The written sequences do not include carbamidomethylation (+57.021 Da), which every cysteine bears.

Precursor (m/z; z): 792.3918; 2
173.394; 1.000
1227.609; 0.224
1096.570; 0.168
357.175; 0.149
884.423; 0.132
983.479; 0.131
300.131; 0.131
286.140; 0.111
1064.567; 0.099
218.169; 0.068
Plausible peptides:
  GDLAMLVDENLIHGS, 0.90
Modified residues: none | Protein: Nucleoside diphosphate kinase (ndk, A0A0D8FYY3) | Organism: Ferrimicrobium acidiphilum | Cleavage: one end was not made by the enzyme | Order taken from the database: G1-L3, D8-I12, H13-S15
Identified fragments: [(286.14, "b3"), (300.13, "y3"), (357.18, "b4"), (884.42, "y8"), (983.48, "y9"), (1096.57, "y10"), (1227.61, "y11")]

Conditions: Taxon: Ferrimicrobium acidiphilum DSM 19497. Conditions of this sample: run type: fraction series; strain: DSM 19497; material: cells; fraction: basic reverse phase fraction 08. Cleavage enzyme: trypsin. Mass spectrometer Orbitrap Fusion, fragmentation HCD.